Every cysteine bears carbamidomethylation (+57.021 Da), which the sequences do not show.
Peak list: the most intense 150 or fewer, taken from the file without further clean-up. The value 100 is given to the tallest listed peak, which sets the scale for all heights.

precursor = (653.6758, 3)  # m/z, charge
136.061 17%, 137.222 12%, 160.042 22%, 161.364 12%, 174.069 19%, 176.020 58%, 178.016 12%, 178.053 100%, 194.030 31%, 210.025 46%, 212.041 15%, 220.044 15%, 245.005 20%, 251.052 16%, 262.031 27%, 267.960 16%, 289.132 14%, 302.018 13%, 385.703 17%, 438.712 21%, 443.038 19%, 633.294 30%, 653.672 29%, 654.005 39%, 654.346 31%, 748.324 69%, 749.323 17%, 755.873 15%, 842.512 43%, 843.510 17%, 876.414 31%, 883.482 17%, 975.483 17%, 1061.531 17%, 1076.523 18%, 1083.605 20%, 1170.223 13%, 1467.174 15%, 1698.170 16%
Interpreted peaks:
- 633.29: y5
- 748.32: y6 +D
- 876.41: y7 +K
- 438.71: y7++
- 975.48: y8 +V
- 1076.52: y9 +T
- 289.13: b2 +CK
- 385.70: b6++
- 883.48: b7 +I
- 1083.61: b9 +TV
- 653.67: p+++
- 654.01: p+++ isotope
- 749.32: y6 isotope
Putative peptide: CKPRDIITVKDEQNSR
Conf.: strong
Modified residues: only the fixed ones
Elemental formula: C80H139N27O28S
Theoretical neutral mass: 1958.0004 Da
Share of listed intensity explained: 35%
Bonds covered: 7 of 15
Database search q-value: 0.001
Measured neutral mass: 1958.006 Da

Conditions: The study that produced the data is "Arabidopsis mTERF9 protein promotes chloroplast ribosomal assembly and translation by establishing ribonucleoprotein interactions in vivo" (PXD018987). Taxon: Arabidopsis thaliana. The protease here was trypsin. Run on Q Exactive.